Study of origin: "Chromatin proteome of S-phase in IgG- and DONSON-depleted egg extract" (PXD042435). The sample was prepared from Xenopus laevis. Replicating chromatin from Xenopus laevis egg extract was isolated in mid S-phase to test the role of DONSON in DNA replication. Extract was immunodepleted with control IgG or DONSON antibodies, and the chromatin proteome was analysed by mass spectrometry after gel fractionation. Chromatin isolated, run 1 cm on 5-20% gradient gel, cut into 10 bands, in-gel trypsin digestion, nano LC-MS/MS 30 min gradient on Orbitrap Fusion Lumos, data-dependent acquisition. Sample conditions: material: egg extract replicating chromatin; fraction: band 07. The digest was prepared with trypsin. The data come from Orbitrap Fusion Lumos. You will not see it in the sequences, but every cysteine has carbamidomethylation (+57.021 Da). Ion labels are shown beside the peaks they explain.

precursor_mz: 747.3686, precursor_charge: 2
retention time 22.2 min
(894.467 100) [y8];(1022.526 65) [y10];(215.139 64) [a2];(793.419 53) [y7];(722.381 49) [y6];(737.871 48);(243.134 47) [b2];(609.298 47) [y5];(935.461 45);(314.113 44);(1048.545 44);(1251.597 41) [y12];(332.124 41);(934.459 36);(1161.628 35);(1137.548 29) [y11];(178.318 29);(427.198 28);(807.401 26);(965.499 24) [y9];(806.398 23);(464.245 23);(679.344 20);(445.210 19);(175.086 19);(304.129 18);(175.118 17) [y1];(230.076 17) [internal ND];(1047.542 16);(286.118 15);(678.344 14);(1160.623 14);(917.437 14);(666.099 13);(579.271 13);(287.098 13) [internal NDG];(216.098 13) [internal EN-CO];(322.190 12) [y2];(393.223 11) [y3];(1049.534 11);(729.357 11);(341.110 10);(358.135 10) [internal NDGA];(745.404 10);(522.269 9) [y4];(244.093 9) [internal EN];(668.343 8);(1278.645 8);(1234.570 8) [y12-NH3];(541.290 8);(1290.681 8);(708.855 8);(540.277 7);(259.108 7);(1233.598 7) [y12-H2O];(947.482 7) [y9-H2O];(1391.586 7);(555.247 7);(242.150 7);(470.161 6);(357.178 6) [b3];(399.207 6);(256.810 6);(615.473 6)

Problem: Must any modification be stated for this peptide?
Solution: No.

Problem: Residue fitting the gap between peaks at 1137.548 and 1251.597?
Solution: The interval measures 114.049 and matches asparagine (N), residue mass 114.043.

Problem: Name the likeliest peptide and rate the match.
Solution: LENDGATALSEAFR
Reliability: 99%

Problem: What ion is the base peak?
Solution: Ion y8 is the peak at m/z 894.467: the last 8 residues (TALSEAFR), charge 1+.

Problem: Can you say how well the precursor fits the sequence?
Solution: With a calculated m/z of 747.3652, the error comes to +4.6 ppm.

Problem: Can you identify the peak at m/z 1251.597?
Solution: The annotation at m/z 1251.597 is y12, which stands for the last 12 residues (NDGATALSEAFR), charge 1+.

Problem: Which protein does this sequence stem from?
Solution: Ran GTPase-activating protein 1 (rangap1, O13066), residues 192 to 205 (not unique: other genes encoding it, 3).